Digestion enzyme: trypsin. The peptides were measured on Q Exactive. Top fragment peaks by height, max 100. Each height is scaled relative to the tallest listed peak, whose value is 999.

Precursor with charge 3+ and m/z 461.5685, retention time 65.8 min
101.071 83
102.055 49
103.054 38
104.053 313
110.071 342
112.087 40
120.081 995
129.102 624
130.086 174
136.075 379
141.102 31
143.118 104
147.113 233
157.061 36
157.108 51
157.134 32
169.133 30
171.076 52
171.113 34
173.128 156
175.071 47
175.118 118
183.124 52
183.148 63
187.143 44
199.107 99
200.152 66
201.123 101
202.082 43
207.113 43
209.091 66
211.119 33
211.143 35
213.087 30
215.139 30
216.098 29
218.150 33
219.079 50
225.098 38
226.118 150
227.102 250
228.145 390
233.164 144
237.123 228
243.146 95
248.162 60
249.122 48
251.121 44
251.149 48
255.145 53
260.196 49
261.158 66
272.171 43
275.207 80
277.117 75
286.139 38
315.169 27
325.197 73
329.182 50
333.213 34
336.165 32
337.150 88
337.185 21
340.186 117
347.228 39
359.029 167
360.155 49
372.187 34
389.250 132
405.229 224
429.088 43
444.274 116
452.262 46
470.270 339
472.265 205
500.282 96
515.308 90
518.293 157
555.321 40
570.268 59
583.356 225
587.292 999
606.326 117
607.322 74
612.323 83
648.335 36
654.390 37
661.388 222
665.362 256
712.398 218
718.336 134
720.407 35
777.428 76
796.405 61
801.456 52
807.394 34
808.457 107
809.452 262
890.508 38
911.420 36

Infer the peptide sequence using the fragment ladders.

The precursor at m/z 461.5685 with charge 3+ has a neutral mass of 1381.684 Da.

y series, C-terminal end first, starting from the mass of water plus a proton (19.018):
y1 147.113: +128.095 = K
y2 275.207: +128.094 = K
y3 389.250: +114.043 = N
y4 518.293: +129.043 = E
y5 665.362: +147.069 = F
y6 796.405: +131.043 = M
y7 911.420: +115.015 = D
MH+ minus the last y ion: 471.27 = a stretch of undetermined residues

b series, read from the N-terminus, starting from a proton (1.007):
b2 228.145: +227.138 = perhaps A + R, or L/I + N, or Q + V (order unknown)
b3 325.197: +97.052 = P
b4 472.265: +147.068 = F
b5 587.292: +115.027 = D
b6 718.336: +131.044 = M

From these steps alone: {227.138}PFDMFENKK.

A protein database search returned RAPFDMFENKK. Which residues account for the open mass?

227.138 = RA (calculated 227.138)
The peptide's calculated mass is 1381.681 Da.

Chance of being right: 0.99
Fragment assignments: 102.055 [imm(E)], 104.053 [imm(M)], 112.087 [imm(R-NH3)], 120.081 [imm(F)], 129.102 [y1-H2O], 130.086 [y1-NH3], 147.113 [y1], 200.152 [a2], 211.119 [b2-NH3], 228.145 [b2], 275.207 [y2], 325.197 [b3], 360.155 [internal-PFD], 372.187 [internal-ENK], 389.250 [y3], 444.274 [a4], 472.265 [b4], 500.282 [y4-H2O], 518.293 [y4], 570.268 [b5-NH3], 587.292 [b5], 648.335 [y5-NH3], 665.362 [y5], 718.336 [b6], 796.405 [y6], 911.420 [y7]